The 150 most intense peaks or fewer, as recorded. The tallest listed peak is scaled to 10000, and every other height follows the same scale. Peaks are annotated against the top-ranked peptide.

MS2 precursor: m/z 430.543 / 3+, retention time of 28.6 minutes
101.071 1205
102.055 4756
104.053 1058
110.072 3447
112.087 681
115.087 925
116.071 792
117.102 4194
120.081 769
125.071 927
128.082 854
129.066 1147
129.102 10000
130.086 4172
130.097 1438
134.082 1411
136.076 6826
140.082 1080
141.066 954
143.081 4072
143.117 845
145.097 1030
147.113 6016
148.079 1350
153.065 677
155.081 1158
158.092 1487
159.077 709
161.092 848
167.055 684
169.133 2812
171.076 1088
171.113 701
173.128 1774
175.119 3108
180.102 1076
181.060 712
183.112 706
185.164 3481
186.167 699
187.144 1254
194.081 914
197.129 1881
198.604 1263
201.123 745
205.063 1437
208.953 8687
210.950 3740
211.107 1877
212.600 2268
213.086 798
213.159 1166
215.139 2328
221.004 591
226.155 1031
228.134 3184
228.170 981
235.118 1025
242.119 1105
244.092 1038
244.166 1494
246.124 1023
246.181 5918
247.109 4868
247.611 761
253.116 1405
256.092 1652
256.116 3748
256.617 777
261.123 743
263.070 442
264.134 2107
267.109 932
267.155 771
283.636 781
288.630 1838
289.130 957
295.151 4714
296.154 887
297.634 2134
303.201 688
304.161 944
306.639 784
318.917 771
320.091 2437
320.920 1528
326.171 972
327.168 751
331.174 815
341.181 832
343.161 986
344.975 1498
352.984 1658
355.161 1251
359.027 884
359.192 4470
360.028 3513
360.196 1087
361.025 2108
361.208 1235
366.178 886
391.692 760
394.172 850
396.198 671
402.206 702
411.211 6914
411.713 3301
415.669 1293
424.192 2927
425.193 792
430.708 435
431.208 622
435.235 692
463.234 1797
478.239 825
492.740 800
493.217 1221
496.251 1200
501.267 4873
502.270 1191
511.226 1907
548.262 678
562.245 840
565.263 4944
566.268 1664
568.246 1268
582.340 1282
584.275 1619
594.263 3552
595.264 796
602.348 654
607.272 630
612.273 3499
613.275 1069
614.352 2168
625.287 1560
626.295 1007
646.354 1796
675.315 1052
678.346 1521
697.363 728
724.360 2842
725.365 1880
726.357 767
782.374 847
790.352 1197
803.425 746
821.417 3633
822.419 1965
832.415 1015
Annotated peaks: 147.113 -> y1 +K; 246.181 -> y2 +V; 361.208 -> y3 +D; 565.263 -> y5 +GM(+15.99); 678.346 -> y6 +L; 295.151 -> b2 +R(+0.98)H; 148.079 -> b2++; 424.192 -> b3 +E; 212.600 -> b3++; 511.226 -> b4 +S; 256.116 -> b4++; 612.273 -> b5 +T; 306.639 -> b5++; 782.374 -> b7 +LG; 391.692 -> b7++; 129.102 -> y1-H2O; 130.086 -> y1-NH3; 228.170 -> y2-H2O; 501.267 -> y5-CH4SO; 614.352 -> y6-CH4SO; 493.217 -> b4-H2O; 247.109 -> b4-H2O++; 594.263 -> b5-H2O; 297.634 -> b5-H2O++; 130.097 -> a1; 267.155 -> a2; 396.198 -> a3; 584.275 -> a5; 320.091 -> int(GM(+15.99)D); 359.192 -> int(STLG); 102.055 -> imm(E); 104.053 -> imm(M); 110.072 -> imm(H); 247.611 -> b4-H2O++ 13C; 256.617 -> b4++ 13C; 296.154 -> b2 13C; 360.196 -> int(STLG) 13C; 425.193 -> b3 13C; 502.270 -> y5-CH4SO 13C; 566.268 -> y5 13C; 595.264 -> b5-H2O 13C; 613.275 -> b5 13C
What it could be: {"R(+0.98)HESTLGM(+15.99)DVK": "80%"}
Precursor neutral mass: 1288.607 Da

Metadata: Organism: Drosophila melanogaster. Proteolytic enzyme: trypsin. MS/MS on Q Exactive, fragmentation by HCD.